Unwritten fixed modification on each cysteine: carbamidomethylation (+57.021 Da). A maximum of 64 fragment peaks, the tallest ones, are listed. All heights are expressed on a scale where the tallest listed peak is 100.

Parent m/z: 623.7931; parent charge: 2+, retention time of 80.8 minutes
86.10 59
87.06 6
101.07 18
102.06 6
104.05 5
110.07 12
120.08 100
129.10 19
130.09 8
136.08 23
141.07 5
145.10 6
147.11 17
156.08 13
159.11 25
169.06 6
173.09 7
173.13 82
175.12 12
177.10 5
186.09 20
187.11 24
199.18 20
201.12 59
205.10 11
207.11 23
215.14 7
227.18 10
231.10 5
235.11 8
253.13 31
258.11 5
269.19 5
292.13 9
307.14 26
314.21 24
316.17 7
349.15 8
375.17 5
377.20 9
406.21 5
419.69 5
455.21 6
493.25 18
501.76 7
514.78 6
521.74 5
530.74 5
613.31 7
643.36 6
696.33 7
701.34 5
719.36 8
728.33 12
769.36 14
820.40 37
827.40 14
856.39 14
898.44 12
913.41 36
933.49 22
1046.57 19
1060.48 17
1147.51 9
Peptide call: VSFGSFESVCK
Probability correct: 0.99
Mods: only the fixed ones; Molecular formula: C55H83N13O18S; Mass error: +1.3 ppm; Intensity explained: 35%; Backbone bonds with an ion: 9 of 10; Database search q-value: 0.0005; Residues the ladder does not order: F6-E7
Matched peaks: 147.11 (y1 +K), 307.14 (y2 +C), 406.21 (y3 +V), 493.25 (y4 +S), 769.36 (y6 +FE), 856.39 (y7 +S), 913.41 (y8 +G), 1060.48 (y9 +F), 530.74 (y9^2+), 1147.51 (y10 +S), 187.11 (b2 +VS), 129.10 (y1-H2O), 130.09 (y1-NH3), 419.69 (y7-H2O^2+), 521.74 (y9-H2O^2+), 316.17 (b3-H2O), 159.11 (a2), 292.13 (int. SFG), 102.06 (immonium E), 120.08 (immonium F)
Another precursor seems to contribute: SILLTNDLTEK [z=2] - 201.12 (b2), 314.21 (b3), 377.20 (y3), 719.36 (y6), 820.40 (y7), 933.49 (y8), 1046.57 (y9)

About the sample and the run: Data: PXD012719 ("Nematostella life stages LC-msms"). Origin (species): Nematostella vectensis. Digestion protease: trypsin. Mass spectrometer Q Exactive, fragmentation HCD.